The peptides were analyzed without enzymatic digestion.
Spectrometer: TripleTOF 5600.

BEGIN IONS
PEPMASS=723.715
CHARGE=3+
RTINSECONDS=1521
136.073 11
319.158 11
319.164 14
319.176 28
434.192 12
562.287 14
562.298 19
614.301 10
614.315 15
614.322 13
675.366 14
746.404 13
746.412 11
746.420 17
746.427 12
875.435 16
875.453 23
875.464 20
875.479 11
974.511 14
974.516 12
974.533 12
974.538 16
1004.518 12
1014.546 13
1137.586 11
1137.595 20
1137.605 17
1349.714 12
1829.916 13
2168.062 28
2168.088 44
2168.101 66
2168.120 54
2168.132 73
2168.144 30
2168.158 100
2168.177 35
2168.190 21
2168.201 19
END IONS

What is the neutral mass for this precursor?
By the relation M = (m/z − 1.00728) × 3, M is 2168.123 Da.

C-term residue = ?
That is arginine (R).

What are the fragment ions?
136.073: Y immonium
319.176: y3
434.192: y4
562.298: y5
614.322: b5
675.366: y6
746.412: y7
875.453: y8
974.533: y9
1014.546: b9-H2O
1137.586: y10

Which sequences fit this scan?
#1 DRVKDFATVYVEAIKDSGR (high)

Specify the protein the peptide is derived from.
Apolipoprotein A-I (APOA1, P15497, Bos taurus), residues 32 to 50.

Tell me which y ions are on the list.
y3, y4, y5, y6, y7, y8, y9 and y10.